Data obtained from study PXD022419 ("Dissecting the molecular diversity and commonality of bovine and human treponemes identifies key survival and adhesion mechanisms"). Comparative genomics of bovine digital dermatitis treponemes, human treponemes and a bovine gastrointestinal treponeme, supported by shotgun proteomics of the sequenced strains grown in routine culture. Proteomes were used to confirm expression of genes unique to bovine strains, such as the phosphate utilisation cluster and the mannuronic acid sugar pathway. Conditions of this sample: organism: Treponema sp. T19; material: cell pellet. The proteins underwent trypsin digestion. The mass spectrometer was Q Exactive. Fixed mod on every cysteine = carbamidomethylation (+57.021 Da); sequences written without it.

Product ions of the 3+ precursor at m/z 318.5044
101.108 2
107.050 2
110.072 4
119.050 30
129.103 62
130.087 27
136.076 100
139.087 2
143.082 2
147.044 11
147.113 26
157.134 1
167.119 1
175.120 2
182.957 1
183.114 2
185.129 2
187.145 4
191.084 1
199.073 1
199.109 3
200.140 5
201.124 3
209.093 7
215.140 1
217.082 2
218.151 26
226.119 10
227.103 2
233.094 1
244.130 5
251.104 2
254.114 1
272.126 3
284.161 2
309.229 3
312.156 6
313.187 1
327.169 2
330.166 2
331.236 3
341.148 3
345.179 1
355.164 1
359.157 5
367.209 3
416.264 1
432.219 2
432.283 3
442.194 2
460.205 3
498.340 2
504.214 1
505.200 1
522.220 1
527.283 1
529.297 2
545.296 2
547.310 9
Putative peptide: YDKDTIAK (prob. 99%)
Formula: C42H68N10O15 | Monoisotopic mass: 952.4866 Da | Precursor mass error: +5.0 ppm | Explained intensity: 74% | Cleavages seen: 5 of 7 | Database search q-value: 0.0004 | Protein: Outer membrane protein beta-barrel domain-containing protein (HMPREF9195_01888, A0AA87NTM2) | Precursor neutral mass: 952.491 Da | Residues the ladder does not order: Y1-K3
Ion assignments: 101.108 Imm-K; 129.103 y1-H2O; 130.087 y1-NH3; 136.076 Imm-Y; 147.113 y1; 157.134 internal IA-CO; 185.129 internal IA; 187.145 internal TI-CO; 199.073 internal DT-H2O; 200.140 y2-H2O; 201.124 y2-NH3; 215.140 internal TI; 217.082 internal DT; 218.151 y2; 244.130 internal DK; 251.104 a2; 312.156 internal DTI-H2O; 327.169 internal KDT-H2O; 330.166 internal DTI; 331.236 y3; 345.179 internal KDT; 359.157 internal DKD; 432.283 y4; 460.205 internal DKDT; 504.214 b4-H2O; 505.200 b4-NH3; 522.220 b4; 529.297 y5-H2O; 547.310 y5